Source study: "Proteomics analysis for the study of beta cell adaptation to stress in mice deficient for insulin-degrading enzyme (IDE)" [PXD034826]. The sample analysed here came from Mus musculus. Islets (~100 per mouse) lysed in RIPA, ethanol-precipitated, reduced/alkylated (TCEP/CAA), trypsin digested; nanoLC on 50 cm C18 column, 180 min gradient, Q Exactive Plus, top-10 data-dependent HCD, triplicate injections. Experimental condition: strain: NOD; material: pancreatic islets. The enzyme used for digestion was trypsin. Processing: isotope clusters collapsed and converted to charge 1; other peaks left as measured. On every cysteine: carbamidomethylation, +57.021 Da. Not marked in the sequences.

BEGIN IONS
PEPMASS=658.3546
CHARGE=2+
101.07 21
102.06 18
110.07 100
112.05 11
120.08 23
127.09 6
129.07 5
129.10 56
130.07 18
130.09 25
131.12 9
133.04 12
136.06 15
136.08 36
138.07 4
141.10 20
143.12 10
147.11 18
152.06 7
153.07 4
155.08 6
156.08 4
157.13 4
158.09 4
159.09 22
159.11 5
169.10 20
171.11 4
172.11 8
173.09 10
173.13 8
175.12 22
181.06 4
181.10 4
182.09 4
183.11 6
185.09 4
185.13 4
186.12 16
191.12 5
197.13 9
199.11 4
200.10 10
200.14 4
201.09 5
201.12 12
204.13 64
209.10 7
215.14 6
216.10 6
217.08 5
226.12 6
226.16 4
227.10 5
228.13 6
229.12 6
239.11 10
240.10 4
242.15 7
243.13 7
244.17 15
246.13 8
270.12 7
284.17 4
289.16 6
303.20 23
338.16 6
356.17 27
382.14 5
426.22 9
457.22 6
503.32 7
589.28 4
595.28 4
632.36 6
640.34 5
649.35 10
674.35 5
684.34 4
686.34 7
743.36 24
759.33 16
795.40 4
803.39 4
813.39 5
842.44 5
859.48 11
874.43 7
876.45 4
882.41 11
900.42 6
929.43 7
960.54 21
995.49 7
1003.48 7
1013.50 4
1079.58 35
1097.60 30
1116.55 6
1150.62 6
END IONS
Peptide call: none found
Neutral mass: 1314.695 Da